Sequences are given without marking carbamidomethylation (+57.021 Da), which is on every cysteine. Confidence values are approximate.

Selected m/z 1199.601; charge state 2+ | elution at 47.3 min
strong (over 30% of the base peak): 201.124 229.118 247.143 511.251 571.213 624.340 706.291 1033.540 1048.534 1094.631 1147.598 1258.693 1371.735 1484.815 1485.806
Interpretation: DIMNNYYINYPILFLSNYK (0.90)
Chemical formula: C114H164N24O31S
Calculated monoisotopic mass: 2397.1715 Da
Explained intensity: 63%
Bond coverage: 6 of 18
Observed mass: 2397.187 Da
Order not shown by the fragments: D1-I2, M3-Y7, N9-Y10, P11-F14, S16-K19
Interpreted peaks: 201.124 (a2), 229.118 (b2), 511.251 (y4), 571.213 (b5-17), 624.340 (y5), 1094.631 (y9), 1371.735 (y11), 1484.815 (y12), 1485.806 (y12 iso1)

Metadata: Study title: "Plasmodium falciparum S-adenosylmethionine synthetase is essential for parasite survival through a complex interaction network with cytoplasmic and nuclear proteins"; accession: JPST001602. Recorded for this sample: organism: Plasmodium falciparum; strain: NF54; extract: streptavidin pull-down of biotinylated proteins; method: nanoLC-MS/MS Orbitrap Exploris 480 DDA positive mode. Proteins were subjected to digestion with trypsin. Fragmentation method: HCD.